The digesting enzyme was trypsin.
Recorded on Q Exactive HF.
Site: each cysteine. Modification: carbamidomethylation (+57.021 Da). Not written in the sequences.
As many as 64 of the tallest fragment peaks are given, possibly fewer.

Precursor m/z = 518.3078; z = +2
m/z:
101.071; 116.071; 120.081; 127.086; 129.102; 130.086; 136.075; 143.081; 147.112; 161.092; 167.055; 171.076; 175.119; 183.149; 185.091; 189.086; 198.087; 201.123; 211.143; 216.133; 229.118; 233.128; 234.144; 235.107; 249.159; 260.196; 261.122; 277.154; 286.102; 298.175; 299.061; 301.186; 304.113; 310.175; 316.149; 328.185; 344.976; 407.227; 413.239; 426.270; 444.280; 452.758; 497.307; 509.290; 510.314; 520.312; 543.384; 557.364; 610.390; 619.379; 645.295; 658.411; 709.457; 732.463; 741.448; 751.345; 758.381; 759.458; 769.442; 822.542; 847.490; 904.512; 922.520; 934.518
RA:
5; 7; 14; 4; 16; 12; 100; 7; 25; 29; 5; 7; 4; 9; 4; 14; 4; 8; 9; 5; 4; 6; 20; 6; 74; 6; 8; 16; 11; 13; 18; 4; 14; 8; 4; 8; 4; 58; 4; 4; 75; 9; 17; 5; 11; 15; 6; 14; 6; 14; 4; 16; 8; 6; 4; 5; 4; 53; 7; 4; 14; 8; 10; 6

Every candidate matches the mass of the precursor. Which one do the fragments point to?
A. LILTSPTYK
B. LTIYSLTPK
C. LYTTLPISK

C.

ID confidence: secure, 99%
Fragment ions: 129.10 is y1-H2O; 130.09 is y1-NH3; 136.08 is Imm-Y; 147.11 is y1; 183.15 is LP-CO internal; 201.12 is IS internal; 211.14 is LP internal; 216.13 is y2-H2O; 234.14 is y2; 249.16 is a2; 277.15 is b2; 298.18 is PIS internal; 413.24 is TTLP internal; 426.27 is y4-H2O; 444.28 is y4; 452.76 is y8-H2O++; 557.36 is y5; 658.41 is y6; 741.45 is y7-H2O; 759.46 is y7; 904.51 is y8-H2O; 922.52 is y8